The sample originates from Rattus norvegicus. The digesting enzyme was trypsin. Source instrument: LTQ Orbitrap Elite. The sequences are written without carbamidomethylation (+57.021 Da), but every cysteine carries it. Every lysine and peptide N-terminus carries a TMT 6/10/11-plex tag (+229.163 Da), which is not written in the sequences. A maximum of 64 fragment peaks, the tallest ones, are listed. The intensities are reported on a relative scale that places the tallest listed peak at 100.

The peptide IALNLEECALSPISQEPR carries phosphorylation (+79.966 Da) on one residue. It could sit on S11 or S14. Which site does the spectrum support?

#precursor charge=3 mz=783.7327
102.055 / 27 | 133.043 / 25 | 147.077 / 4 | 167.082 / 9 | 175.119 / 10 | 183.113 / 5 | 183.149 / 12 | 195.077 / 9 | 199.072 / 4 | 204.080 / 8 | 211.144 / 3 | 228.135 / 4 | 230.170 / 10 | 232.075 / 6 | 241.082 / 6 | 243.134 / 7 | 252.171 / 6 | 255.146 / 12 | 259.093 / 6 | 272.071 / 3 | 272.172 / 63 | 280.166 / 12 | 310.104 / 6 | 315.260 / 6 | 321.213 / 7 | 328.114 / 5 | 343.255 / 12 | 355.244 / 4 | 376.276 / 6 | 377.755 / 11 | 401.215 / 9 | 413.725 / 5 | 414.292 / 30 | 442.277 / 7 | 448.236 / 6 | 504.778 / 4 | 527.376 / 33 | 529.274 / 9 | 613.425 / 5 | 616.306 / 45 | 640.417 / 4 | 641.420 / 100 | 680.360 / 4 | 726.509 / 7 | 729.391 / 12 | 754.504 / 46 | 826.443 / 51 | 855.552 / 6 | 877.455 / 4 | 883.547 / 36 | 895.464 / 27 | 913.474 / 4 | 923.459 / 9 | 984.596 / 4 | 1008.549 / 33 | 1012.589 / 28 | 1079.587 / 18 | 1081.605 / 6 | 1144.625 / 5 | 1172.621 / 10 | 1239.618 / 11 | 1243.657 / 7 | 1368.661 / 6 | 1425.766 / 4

It is on S11, making the peptide IALNLEECALS[Phospho]PISQEPR. Localization to S11 is in line with y5 at 616.306, y6 at 729.391 and y7 at 826.443; localization to S14 is not.

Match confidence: 99%
Peak identities:
b4: 641.420
y2: 272.172
y7: 826.443
b5: 754.504
y5: 616.306
b6: 883.547
b3: 527.376
y9-H3PO4: 1008.549
b2: 414.292
b7: 1012.589
y8-H3PO4: 895.464
imm. E: 102.055
imm. C(cam): 133.043
y10-H3PO4: 1079.587
y6: 729.391
int(PI-CO): 183.149
b1: 343.255
y2-NH3: 255.146
y11-H3PO4: 1239.618
intact tag: 230.170
b8: 1172.621
y1: 175.119
y4: 529.274
y3: 401.215
int(CA-CO): 204.080
int(LE): 243.134
b9: 1243.657
a5: 726.509
a1: 315.260
y12-H3PO4: 1368.661
int(EE): 259.093
y8-H3PO4^2: 448.236
int(EE-H2O): 241.082
int(CA): 232.075
a6: 855.552
y7^2: 413.725
a8: 1144.625
a4: 613.425
a7: 984.596
y9-H3PO4^2: 504.778
b11-H3PO4: 1425.766
int(LN): 228.135
int(PI): 211.144